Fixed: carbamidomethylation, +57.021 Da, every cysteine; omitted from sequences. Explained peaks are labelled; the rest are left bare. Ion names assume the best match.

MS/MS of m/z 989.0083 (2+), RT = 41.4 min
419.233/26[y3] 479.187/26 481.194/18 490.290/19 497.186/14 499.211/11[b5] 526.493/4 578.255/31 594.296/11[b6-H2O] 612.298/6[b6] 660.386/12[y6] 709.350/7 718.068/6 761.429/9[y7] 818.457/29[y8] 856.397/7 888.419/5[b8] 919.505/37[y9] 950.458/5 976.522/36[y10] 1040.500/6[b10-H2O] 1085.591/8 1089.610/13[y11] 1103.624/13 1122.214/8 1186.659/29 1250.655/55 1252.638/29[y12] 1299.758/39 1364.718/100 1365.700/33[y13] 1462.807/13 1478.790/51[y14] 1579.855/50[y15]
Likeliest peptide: DPNATIIM(+31.99)LGTGTGIAPFR
Match confidence: 90%
Modified residues: dioxidation on M8
Precursor mass error: -0.8 ppm
Intensity explained: 48%
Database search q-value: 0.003
Measured neutral mass: 1976.002 Da

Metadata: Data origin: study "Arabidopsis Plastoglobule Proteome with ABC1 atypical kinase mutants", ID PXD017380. The analysed material came from Arabidopsis thaliana. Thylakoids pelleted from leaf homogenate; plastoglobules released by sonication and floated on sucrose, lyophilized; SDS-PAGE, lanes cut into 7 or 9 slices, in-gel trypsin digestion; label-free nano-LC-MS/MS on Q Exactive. Sample details: strain: Col-0; time: 2.5 weeks growth; medium: soil, 16 hour photoperiod. Digested with trypsin. The spectra were recorded on Q Exactive.